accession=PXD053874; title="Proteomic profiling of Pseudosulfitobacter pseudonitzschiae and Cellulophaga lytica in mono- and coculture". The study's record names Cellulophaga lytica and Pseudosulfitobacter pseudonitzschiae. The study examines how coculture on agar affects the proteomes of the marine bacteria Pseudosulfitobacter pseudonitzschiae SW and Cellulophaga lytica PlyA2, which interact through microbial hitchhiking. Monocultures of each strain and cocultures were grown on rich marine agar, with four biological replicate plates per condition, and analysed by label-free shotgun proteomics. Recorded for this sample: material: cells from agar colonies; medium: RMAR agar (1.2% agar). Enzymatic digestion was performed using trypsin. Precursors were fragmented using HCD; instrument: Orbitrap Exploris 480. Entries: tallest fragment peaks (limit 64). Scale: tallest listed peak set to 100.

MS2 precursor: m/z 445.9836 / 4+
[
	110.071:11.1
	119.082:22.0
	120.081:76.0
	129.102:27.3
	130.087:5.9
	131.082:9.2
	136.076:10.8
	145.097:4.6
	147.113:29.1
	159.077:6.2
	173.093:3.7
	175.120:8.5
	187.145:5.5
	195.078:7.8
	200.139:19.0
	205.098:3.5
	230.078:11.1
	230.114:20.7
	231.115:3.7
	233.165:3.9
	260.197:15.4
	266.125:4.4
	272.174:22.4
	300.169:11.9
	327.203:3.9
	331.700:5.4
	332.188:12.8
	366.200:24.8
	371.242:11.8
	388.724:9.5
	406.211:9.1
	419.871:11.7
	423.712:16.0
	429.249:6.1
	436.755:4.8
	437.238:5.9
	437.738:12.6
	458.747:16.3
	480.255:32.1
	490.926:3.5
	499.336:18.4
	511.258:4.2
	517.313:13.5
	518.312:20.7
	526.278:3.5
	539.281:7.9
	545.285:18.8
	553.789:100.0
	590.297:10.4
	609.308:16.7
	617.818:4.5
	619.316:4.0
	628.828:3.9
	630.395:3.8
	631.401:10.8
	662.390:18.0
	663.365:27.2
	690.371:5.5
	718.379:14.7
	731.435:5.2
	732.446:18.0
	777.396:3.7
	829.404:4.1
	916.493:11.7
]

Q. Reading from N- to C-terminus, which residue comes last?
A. K (lysine).

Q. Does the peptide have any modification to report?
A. The answer is no.

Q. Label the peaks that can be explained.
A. 147.113 y1, 590.297 y4, 718.379 y5, 916.493 y7, 458.747 y7++, 545.285 y14+++, 205.098 b2, 526.278 b5, 129.102 y1-H2O, 130.087 y1-NH3, 619.316 y10-H2O++, 266.125 internal-GAH, 327.203 internal-PTK, 110.071 immonium H, 120.081 immonium F

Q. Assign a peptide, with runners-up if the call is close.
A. FGAHLHTTPTKWQEK, probability 0.99